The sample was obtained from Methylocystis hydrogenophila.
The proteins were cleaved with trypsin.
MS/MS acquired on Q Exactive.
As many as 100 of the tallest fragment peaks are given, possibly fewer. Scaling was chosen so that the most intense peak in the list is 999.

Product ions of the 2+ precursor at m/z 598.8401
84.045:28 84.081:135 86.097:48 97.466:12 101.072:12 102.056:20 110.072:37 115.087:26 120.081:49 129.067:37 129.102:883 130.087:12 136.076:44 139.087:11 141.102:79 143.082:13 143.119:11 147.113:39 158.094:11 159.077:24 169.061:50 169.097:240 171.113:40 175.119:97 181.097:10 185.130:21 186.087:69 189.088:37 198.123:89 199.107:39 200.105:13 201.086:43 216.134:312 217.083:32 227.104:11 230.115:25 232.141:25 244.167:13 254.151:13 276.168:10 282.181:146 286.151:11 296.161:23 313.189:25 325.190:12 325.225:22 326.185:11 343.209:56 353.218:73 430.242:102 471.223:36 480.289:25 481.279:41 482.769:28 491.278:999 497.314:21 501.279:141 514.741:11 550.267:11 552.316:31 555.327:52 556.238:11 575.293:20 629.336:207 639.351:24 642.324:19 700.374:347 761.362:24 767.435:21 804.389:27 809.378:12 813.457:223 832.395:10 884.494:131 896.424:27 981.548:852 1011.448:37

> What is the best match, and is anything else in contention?
SKPALAQASPAR
Estimated confidence: 0.99
Not ruled out: none

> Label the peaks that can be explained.
immonium Q-17 84.045 | immonium K-17 84.081 | immonium L/I 86.097 | immonium Q 101.072 | PA-28 internal 141.102 | y1-17 158.094 | AS internal 159.077 | PA internal 169.097 | y1 175.119 | AL internal 185.130 | b2-18 198.123 | b2-17 199.107 | AQ internal 200.105 | b2 216.134 | PAL internal 282.181 | b3-17 296.161 | b3 313.189 | y3-17 326.185 | y3 343.209 | PALA internal 353.218 | y4 430.242 | PALAQ internal 481.279 | y10-17^2+ 482.769 | y10^2+ 491.278 | b5 497.314 | y5 501.279 | PALAQA internal 552.316 | y11^2+ 555.327 | y6 629.336 | y7 700.374 | b8 767.435 | y8 813.457 | y9 884.494 | y10 981.548

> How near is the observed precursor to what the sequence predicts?
-1.4 ppm, based on a calculated m/z of 598.8409.

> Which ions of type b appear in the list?
b2, b3, b5 and b8.

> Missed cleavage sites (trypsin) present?
No.

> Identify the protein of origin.
FMN-binding protein (nosR, A0A9W6GYX7, Methylocystis echinoides), residues 676 to 687.